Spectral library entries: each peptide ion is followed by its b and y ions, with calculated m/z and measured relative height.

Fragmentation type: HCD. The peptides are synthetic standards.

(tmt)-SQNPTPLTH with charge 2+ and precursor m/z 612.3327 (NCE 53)
x=156.077 y=999 = y1
x=257.124 y=110 = y2
x=317.202 y=310 = b1
x=445.261 y=579 = b2
x=559.304 y=809 = b3
x=656.357 y=60 = b4
x=757.404 y=40 = b5

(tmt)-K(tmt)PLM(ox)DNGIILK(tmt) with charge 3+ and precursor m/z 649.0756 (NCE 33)
x=294.218 y=300 = b1(2+)
x=342.744 y=30 = b2(2+)
x=376.276 y=500 = y1
x=399.286 y=130 = b3(2+)
x=472.804 y=80 = b4(2+)
x=489.360 y=679 = y2
x=530.317 y=450 = b5(2+)
x=587.339 y=170 = b6(2+)
x=587.428 y=330 = b1
x=602.444 y=999 = y3
x=615.849 y=509 = b7(2+)
x=672.391 y=539 = b8(2+)
x=679.899 y=80 = y10(2+)
x=715.528 y=100 = y4
x=728.934 y=220 = b9(2+)
x=772.549 y=160 = y5
x=785.476 y=40 = b10(2+)
x=797.565 y=20 = b3
x=886.592 y=250 = y6
x=1001.619 y=70 = y7
x=1059.627 y=10 = b5
x=1358.792 y=30 = y10

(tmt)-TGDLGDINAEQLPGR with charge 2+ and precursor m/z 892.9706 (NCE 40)
x=175.119 y=330 = y1
x=232.140 y=20 = y2
x=329.193 y=549 = y3
x=331.218 y=170 = b1
x=388.239 y=90 = b2
x=442.277 y=150 = y4
x=503.266 y=929 = b3
x=570.336 y=260 = y5
x=616.350 y=130 = b4
x=673.372 y=120 = b5
x=699.378 y=60 = y6
x=770.416 y=130 = y7
x=788.399 y=999 = b6
x=901.483 y=190 = b7
x=997.543 y=480 = y9
x=1015.526 y=210 = b8
x=1086.563 y=100 = b9
x=1112.569 y=40 = y10
x=1169.591 y=90 = y11
x=1215.605 y=120 = b10
x=1282.675 y=240 = y12
x=1343.664 y=50 = b11
x=1397.702 y=20 = y13
x=1454.723 y=40 = y14

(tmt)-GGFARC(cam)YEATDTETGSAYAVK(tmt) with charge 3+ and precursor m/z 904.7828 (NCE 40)
x=287.192 y=70 = b1
x=344.213 y=70 = b2
x=359.714 y=130 = b5(2+)
x=376.276 y=999 = y1
x=475.344 y=450 = y2
x=491.282 y=120 = b3
x=546.381 y=500 = y3
x=562.319 y=100 = b4
x=585.782 y=200 = b8(2+)
x=621.300 y=90 = b9(2+)
x=671.824 y=80 = b10(2+)
x=709.445 y=300 = y4
x=718.420 y=50 = b5
x=729.338 y=869 = b11(2+)
x=779.862 y=140 = b12(2+)
x=780.482 y=120 = y5
x=844.383 y=270 = b13(2+)
x=894.907 y=60 = b14(2+)
x=923.417 y=140 = b15(2+)
x=924.535 y=170 = y7
x=966.933 y=90 = b16(2+)
x=1025.583 y=130 = y8
x=1083.984 y=40 = b18(2+)
x=1170.556 y=80 = b8
x=1213.578 y=40 = y20(2+)
x=1241.594 y=50 = b9
x=1255.673 y=60 = y10
x=1457.668 y=120 = b11

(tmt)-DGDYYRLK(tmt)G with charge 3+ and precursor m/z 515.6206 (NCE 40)
x=345.197 y=120 = b1
x=351.745 y=30 = y4(2+)
x=402.219 y=50 = b2
x=433.297 y=330 = y2
x=500.240 y=60 = b6(2+)
x=514.808 y=539 = y6(2+)
x=517.246 y=999 = b3
x=546.381 y=300 = y3
x=600.832 y=160 = y8(2+)
x=680.309 y=290 = b4
x=843.372 y=50 = b5

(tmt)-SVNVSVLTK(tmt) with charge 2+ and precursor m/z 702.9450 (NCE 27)
x=317.202 y=629 = b1
x=376.276 y=749 = y1
x=416.271 y=899 = b2
x=477.323 y=879 = y2
x=530.314 y=569 = b3
x=590.407 y=889 = y3
x=629.382 y=939 = b4
x=689.476 y=410 = y4
x=716.414 y=629 = b5
x=776.508 y=999 = y5
x=815.482 y=669 = b6
x=875.576 y=250 = y6
x=928.567 y=719 = b7
x=989.619 y=699 = y7
x=1029.614 y=320 = b8
x=1088.688 y=230 = y8

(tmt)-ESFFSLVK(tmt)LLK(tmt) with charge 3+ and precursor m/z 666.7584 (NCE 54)
x=359.213 y=999 = b1
x=376.276 y=809 = y1
x=446.245 y=919 = b2
x=489.360 y=420 = y2
x=593.313 y=699 = b3
x=602.444 y=260 = y3
x=698.916 y=40 = b8(2+)
x=740.382 y=480 = b4
x=827.414 y=589 = b5
x=940.498 y=190 = b6
x=959.702 y=30 = y4
x=1039.566 y=120 = b7

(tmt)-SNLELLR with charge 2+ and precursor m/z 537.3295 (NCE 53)
x=175.119 y=999 = y1
x=288.203 y=110 = y2
x=317.202 y=280 = b1
x=401.287 y=130 = y3
x=431.245 y=939 = b2
x=530.330 y=30 = y4
x=544.329 y=390 = b3
x=643.414 y=20 = y5
x=673.372 y=300 = b4
x=757.457 y=10 = y6
x=786.456 y=10 = b5

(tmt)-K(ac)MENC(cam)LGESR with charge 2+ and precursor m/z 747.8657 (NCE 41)
x=175.119 y=410 = y1
x=262.151 y=719 = y2
x=400.276 y=999 = b1
x=448.215 y=120 = y4
x=467.720 y=100 = b5(2+)
x=531.316 y=240 = b2
x=561.299 y=90 = y5
x=660.359 y=220 = b3
x=721.330 y=90 = y6
x=774.402 y=300 = b4
x=835.373 y=150 = y7
x=934.432 y=210 = b5
x=964.415 y=70 = y8
x=1047.516 y=40 = b6
x=1095.456 y=230 = y9
x=1104.538 y=60 = b7

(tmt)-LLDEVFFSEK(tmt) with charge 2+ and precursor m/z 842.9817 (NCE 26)
x=343.254 y=490 = b1
x=376.276 y=450 = y1
x=456.338 y=320 = b2
x=505.318 y=120 = y2
x=571.365 y=999 = b3
x=592.350 y=270 = y3
x=700.408 y=340 = b4
x=739.419 y=330 = y4
x=799.476 y=509 = b5
x=886.487 y=539 = y5
x=946.545 y=270 = b6
x=985.556 y=260 = y6
x=1093.613 y=190 = b7
x=1114.598 y=799 = y7
x=1180.645 y=90 = b8
x=1229.625 y=260 = y8
x=1309.688 y=200 = b9
x=1342.709 y=340 = y9